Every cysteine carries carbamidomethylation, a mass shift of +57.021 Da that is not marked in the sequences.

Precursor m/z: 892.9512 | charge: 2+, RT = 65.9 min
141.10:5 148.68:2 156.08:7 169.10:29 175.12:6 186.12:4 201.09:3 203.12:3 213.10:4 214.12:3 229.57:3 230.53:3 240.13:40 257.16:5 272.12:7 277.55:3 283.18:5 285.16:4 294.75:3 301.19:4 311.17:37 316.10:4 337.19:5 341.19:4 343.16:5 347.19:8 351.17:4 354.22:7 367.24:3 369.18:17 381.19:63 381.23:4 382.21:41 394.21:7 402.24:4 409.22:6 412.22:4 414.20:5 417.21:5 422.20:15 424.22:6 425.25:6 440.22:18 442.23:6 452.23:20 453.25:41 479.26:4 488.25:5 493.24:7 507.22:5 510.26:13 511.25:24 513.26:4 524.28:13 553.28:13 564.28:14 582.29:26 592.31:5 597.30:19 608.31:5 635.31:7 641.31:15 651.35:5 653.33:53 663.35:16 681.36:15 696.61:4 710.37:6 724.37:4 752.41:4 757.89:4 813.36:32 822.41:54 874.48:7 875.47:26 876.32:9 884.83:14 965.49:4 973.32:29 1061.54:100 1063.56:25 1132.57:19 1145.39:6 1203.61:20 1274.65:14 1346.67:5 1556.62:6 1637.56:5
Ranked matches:
  EAAPAAAAAPAAPATTAPAGH	99%
Modified residues: none; Elemental formula: C77H121N23O26; Monoisotopic mass: 1783.8853 Da; Precursor mass error: +1.4 ppm; Cleavages seen: 14 of 20; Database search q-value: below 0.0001; Protein match: Uncharacterized protein (B9G79_06405, A0A1Z3N6Y5); Species: Bdellovibrio bacteriovorus; Observed mass: 1783.888 Da; Order taken from the database: E1-A2, P10-A12, P13-T15, P18-A19
Assignments: 1061.54 y12; 381.19 y4; 822.41 y9; 653.33 b8; 453.25 int PAAAAA; 382.21 int PAAAA; 240.13 int AAP; 311.17 int AAPA; 169.10 int AP; 582.29 b7; 511.25 b6; 452.23 y5; 1203.61 y14; 1132.57 y13; 440.22 b5; 369.18 b4; 422.20 b5-H2O; 1274.65 y15; 564.28 b7-H2O; 553.28 y6; 493.24 b6-H2O; 156.08 y1; 635.31 b8-H2O; 272.12 b3; 442.23 int PATTA; 141.10 int AP-CO; 337.19 int PAAP; 412.22 a5; 724.37 b9; 213.10 y2; 351.17 b4-H2O; 285.16 int AAAA; 201.09 b2; 214.12 int AAA

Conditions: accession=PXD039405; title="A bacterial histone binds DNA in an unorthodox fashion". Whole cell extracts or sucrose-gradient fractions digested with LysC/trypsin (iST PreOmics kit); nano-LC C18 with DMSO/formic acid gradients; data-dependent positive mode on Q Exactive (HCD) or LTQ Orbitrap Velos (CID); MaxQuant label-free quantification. Conditions of this sample: organism: Bdellovibrio bacteriovorus; material: cells; extract: whole cell extract; method: Q Exactive, HCD, 120 min gradient. Peptides were generated by digestion with trypsin. Acquired with HCD fragmentation.